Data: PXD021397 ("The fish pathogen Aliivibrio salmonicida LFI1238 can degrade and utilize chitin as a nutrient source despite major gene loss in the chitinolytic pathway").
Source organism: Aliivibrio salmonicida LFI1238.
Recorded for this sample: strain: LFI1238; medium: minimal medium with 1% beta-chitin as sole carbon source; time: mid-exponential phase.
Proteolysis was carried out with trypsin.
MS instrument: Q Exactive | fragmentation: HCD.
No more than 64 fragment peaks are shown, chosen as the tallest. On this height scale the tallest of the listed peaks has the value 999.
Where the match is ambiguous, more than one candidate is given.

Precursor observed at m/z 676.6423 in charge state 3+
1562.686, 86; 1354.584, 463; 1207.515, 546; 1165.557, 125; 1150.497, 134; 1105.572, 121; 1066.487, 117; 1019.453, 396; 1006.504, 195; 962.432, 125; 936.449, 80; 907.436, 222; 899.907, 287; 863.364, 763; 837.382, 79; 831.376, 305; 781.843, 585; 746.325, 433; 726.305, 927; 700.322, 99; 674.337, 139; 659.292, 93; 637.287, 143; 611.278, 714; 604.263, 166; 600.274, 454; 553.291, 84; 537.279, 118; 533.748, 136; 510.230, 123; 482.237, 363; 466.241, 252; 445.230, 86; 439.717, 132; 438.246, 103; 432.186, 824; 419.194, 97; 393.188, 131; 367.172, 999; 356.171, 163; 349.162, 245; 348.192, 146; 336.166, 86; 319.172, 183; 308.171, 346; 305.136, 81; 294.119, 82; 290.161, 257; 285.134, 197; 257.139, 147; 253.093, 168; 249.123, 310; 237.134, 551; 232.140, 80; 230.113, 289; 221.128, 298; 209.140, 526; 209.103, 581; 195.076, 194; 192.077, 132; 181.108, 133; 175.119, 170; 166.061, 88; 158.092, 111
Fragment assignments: y1 +R (175.119), y2 +G (232.140), y3 +S (319.172), y4 +Y (482.237), y5 +E (611.278), y6 +D (726.305), y7 +H (863.364), y7(2+) (432.186), y8 +V (962.432), y9 +G (1019.453), y9(2+) (510.230), y10 +M (1150.497), y11 +G (1207.515), y11(2+) (604.263), y12 +F (1354.584), y13(2+) +H (746.325), y14 +A (1562.686), y14(2+) (781.843), y15(2+) +V (831.376), y16(2+) +H (899.907), y16(3+) (600.274), b2 +TQ (230.113), b3 +H (367.172), b4 +V (466.241), b5 +A (537.279), b6 +H (674.337), b8(2+) +FG (439.717), b10 +MG (1066.487), b10(2+) (533.748), b11 +V (1165.557), y1-NH3 (158.092), b3-H2O (349.162), b13-H2O(2+) (700.322), a4 (438.246), internal AH-CO (181.108), internal AH (209.103), internal HV-CO (209.140), internal HV (237.134), internal HD (253.093), internal HF-CO (257.139), internal HF (285.134), internal HVA (308.171), internal AHF (356.171), internal HVAH (445.230)
Peptide call: TQHVAHFGMGVHDEYSGR [very strong]
Modified residues: none | Chemical formula: C87H126N28O27S | Theoretical neutral mass: 2026.9068 Da | Mass error: -0.8 ppm | Explained intensity: 83% | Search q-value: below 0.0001 | From protein: Acetyltransferase (VSAL_II0846, B6ESB3) | Residues: 79-96 | Residues whose order the peaks leave open: T1-Q2